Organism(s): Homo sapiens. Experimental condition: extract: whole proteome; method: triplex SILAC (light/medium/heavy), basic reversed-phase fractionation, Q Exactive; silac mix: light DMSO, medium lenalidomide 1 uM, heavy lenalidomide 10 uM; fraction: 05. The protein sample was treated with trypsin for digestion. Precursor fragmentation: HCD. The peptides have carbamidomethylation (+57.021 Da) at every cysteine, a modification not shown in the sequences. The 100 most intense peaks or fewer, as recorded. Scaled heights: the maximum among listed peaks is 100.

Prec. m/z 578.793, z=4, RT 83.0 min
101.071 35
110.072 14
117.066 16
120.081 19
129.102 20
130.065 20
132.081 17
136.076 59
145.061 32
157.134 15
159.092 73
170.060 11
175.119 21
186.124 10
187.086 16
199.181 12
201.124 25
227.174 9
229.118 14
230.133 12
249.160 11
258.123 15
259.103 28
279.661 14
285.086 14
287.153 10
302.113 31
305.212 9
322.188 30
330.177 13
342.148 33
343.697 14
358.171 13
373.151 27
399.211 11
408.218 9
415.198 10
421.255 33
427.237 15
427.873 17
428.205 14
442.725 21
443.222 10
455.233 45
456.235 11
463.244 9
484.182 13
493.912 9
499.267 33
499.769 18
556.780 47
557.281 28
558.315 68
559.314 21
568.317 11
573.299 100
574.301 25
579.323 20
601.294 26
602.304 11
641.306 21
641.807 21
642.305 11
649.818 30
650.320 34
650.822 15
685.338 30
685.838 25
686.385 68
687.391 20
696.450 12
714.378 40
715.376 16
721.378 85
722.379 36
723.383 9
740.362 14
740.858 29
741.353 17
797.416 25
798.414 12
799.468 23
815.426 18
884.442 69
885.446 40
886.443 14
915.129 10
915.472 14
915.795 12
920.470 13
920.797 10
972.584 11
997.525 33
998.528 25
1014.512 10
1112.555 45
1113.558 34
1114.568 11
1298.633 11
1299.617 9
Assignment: SGNVKDLTQAWDLYYHVFR (99%)
Modifications: none | Molecular formula: C107H154N28O30 | Calculated monoisotopic mass: 2311.1386 Da | Backbone bonds with an ion: 16 of 18 | Protein match: Serine/threonine-protein kinase mTOR (MTOR, P42345) | Residues: 2091-2109 | Measured neutral mass: 2311.143 Da
Ions assigned: 101.071 immonium Q, 110.072 immonium H, 117.066 a(2), 120.081 immonium F, 136.076 immonium Y, 145.061 b(2), 159.092 immonium W, 175.119 y(1), 201.124 int DL-CO, 229.118 int DL, 258.123 int AW, 259.103 b(3), 279.661 y(4)++, 302.113 int WD, 322.188 y(2), 330.177 a(4), 358.171 b(4), 373.151 int AWD, 399.211 b(8)-H2O++, 408.218 b(8)++, 415.198 int WDL, 421.255 y(3), 442.725 y(6)++, 443.222 y(6)++ isotope, 463.244 b(9)-H2O++, 499.267 y(7)++, 499.769 y(7)++ isotope, 556.780 y(8)++, 557.281 y(8)++ isotope, 558.315 y(4), 559.314 y(4) isotope, 573.299 a(6), 574.301 a(6) isotope, 601.294 b(6), 641.306 y(9)-NH3++, 641.807 y(9)-NH3++ isotope, 642.305 y(9)-NH3++ 2nd isotope, 649.818 y(9)++, 650.320 y(9)++ isotope, 650.822 y(9)++ 2nd isotope, 685.338 y(10)++, 685.838 y(10)++ isotope, 686.385 a(7), 687.391 a(7) isotope, 714.378 b(7), 715.376 b(7) isotope, 721.378 y(5), 722.379 y(5) isotope, 723.383 y(5) 2nd isotope, 740.362 y(11)-H2O++, 740.858 y(11)-NH3++, 741.353 y(11)-NH3++ isotope, 797.416 b(8)-H2O, 798.414 b(8)-H2O isotope, 815.426 b(8), 884.442 y(6), 885.446 y(6) isotope, 886.443 y(6) 2nd isotope, 997.525 y(7), 998.528 y(7) isotope, 1014.512 b(10), 1112.555 y(8), 1113.558 y(8) isotope, 1114.568 y(8) 2nd isotope, 1298.633 y(9)